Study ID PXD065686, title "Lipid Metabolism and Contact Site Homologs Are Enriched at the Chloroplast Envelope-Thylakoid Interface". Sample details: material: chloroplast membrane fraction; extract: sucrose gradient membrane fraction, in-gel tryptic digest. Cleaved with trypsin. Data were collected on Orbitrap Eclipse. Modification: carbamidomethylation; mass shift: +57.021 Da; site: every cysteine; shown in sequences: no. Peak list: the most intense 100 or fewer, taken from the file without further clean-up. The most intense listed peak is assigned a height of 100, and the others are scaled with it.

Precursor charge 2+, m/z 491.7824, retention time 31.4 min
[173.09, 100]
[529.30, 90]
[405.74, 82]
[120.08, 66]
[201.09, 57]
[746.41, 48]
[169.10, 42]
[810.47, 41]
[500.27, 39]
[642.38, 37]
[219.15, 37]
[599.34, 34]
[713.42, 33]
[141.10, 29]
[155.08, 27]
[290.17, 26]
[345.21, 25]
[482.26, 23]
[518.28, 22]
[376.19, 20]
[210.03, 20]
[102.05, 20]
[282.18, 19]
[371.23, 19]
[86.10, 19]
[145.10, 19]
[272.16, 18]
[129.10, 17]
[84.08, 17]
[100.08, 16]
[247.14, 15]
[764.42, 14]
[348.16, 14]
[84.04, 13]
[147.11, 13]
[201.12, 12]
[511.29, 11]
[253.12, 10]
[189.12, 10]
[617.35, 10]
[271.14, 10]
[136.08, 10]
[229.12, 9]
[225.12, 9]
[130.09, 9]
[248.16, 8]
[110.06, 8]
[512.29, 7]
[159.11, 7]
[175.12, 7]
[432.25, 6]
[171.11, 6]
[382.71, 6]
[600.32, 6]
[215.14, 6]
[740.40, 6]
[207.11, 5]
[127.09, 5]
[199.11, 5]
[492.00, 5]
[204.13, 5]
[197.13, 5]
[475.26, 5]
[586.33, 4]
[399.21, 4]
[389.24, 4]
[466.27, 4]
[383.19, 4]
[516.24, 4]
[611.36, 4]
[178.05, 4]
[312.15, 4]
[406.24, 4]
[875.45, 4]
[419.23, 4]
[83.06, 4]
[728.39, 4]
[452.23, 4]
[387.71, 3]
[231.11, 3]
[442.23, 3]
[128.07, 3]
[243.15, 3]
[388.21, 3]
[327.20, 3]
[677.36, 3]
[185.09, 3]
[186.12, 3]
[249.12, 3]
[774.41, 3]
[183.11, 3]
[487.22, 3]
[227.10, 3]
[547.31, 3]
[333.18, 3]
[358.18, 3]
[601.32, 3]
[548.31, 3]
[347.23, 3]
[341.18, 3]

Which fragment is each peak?
84.08 is imm K-NH3 | 86.10 is imm L/I | 129.10 is y1-H2O | 130.09 is y1-NH3 | 145.10 is a2 | 147.11 is y1 | 155.08 is b2-H2O | 173.09 is b2 | 248.16 is y2 | 282.18 is PAL internal | 327.20 is y3-H2O | 341.18 is b4 | 345.21 is y3 | 383.19 is PSPT internal | 405.74 is y8^2+ | 406.24 is y8^2+ 13C | 432.25 is y4 | 466.27 is PALPS internal | 511.29 is y5-H2O | 512.29 is y5-H2O 13C | 529.30 is y5 | 642.38 is y6 | 713.42 is y7 | 810.47 is y8

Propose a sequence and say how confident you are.
ATPALPSPTK
Estimated probability: 99%

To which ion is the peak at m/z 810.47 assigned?
m/z 810.47 is due to y8, that is, the last 8 residues (PALPSPTK), charge 1+.

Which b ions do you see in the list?
b2 and b4.